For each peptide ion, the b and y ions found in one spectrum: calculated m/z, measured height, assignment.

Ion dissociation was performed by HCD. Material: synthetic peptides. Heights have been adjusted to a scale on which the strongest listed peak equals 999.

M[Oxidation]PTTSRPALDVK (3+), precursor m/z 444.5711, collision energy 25
147.113;220(y1) 245.095;170(b2) 246.181;999(y2) 321.695;30(y6²⁺) 345.666;10(b6²⁺)
361.208;10(y3) 399.745;30(y7²⁺) 443.261;90(y8²⁺) 474.292;20(y4) 493.785;80(y9²⁺)
543.766;400(b10²⁺) 544.309;180(y10²⁺) 592.835;350(y11²⁺) 642.382;70(y6)

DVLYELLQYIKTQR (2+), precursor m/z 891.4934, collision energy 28
215.103;166(b2) 328.187;333(b3) 404.225;166(y3) 491.250;166(b4) 532.320;166(y4)
581.851;83(y9²⁺) 620.293;250(b5) 727.904;500(y11²⁺) 733.377;333(b6) 784.446;250(y12²⁺)
808.468;333(y6) 833.980;166(y13²⁺) 846.461;250(b7) 936.526;999(y7) 1049.610;250(y8)
1162.694;250(y9) 1291.737;250(y10)

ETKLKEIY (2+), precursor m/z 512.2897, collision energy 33
182.081;999(y1) 231.098;50(b2) 295.165;170(y2) 359.193;30(b3) 365.211;20(b6²⁺)
397.245;70(y6²⁺) 421.753;50(b7²⁺) 424.208;10(y3) 447.768;110(y7²⁺) 472.277;100(b4)
552.303;160(y4) 600.372;50(b5) 665.387;150(y5) 729.414;120(b6) 793.482;130(y6)
842.498;70(b7) 894.529;20(y7)

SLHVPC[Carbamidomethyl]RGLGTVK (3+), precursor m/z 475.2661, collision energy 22
147.113;119(y1) 201.123;143(b2) 338.182;357(b3) 437.251;238(b4) 494.274;975(y9²⁺)
539.285;48(b10²⁺) 543.808;809(y10²⁺) 589.809;143(b11²⁺) 612.338;999(y11²⁺) 639.343;167(b12²⁺)
987.540;48(y9)

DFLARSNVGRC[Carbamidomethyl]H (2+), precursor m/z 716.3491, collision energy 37
156.077;999(y1) 263.103;678(b2) 316.107;232(y2) 376.187;232(b3) 447.224;71(b4)
528.759;36(y9²⁺) 529.230;143(y4) 558.799;303(b10²⁺) 585.301;54(y10²⁺) 603.325;89(b5)
628.298;89(y5) 638.814;161(b11²⁺) 658.836;749(y11²⁺) 742.341;143(y6) 804.400;125(b7)
829.373;285(y7) 903.468;161(b8) 960.490;107(b9)

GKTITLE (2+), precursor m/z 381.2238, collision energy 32
148.060;999(y1) 186.124;220(b2) 261.145;140(y2) 287.171;120(b3) 400.255;130(b4)
501.303;120(b5) 614.387;30(b6)

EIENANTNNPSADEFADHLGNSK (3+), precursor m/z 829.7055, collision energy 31
147.113;50(y1) 234.145;110(y2) 243.134;310(b2) 328.180;40(y6²⁺) 348.188;80(y3)
372.177;100(b3) 385.693;10(y7²⁺) 405.209;400(y4) 421.212;20(y8²⁺) 486.219;60(b4)
494.746;50(y9²⁺) 518.293;240(y5) 557.257;140(b5) 559.267;40(y10²⁺) 616.781;60(y11²⁺)
652.299;80(y12²⁺) 655.352;360(y6) 671.299;40(b6) 695.815;100(y13²⁺) 744.342;999(y14²⁺)
770.379;210(y7) 801.363;230(y15²⁺) 841.416;280(y8) 858.385;120(y16²⁺) 886.390;20(b8)
908.908;130(y17²⁺) 965.930;140(y18²⁺) 985.412;10(b18²⁺) 988.485;220(y9) 1000.433;30(b9)
1001.448;90(y19²⁺) 1041.954;10(b19²⁺) 1058.470;60(y20²⁺) 1097.486;20(b10) 1117.527;160(y10)
1122.991;40(y21²⁺) 1232.554;230(y11) 1255.555;20(b12) 1303.591;150(y12) 1390.623;100(y13)
1487.676;440(y14) 1601.719;60(y15) 1715.762;20(y16)

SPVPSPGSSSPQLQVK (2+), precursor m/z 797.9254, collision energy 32
147.113;60(y1) 185.092;490(b2) 246.181;80(y2) 284.160;290(b3) 374.240;40(y3)
381.213;30(b4) 468.245;60(b5) 487.324;50(y4) 564.306;999(y11²⁺) 607.822;140(y12²⁺)
656.349;410(y13²⁺) 705.883;40(y14²⁺) 712.435;290(y6) 799.467;100(y7) 883.416;40(b10)
886.499;100(y8) 973.531;110(y9) 1030.553;180(y10) 1108.527;20(b12) 1127.605;599(y11)
1214.638;140(y12) 1311.690;689(y13) 1410.759;60(y14)

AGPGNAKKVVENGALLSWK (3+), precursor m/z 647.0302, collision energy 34
129.066;180(b2) 147.113;999(y1) 226.119;230(b3) 283.140;140(b4) 333.192;480(y2)
412.243;60(b9²⁺) 420.224;679(y3) 461.777;50(b10²⁺) 468.220;60(b6) 526.298;100(b11²⁺)
533.308;410(y4) 583.320;260(b12²⁺) 611.831;90(b13²⁺) 646.392;659(y5) 672.388;50(y12²⁺)
703.891;80(b15²⁺) 717.429;160(y6) 724.410;150(b8) 736.435;70(y13²⁺) 760.433;60(b16²⁺)
774.451;370(y7) 823.478;130(b9) 828.975;60(y15²⁺) 857.486;150(y16²⁺) 888.494;380(y8)
906.012;60(y17²⁺) 922.547;100(b10) 934.523;110(y18²⁺) 1017.536;340(y9) 1116.605;140(y10)
1215.673;100(y11)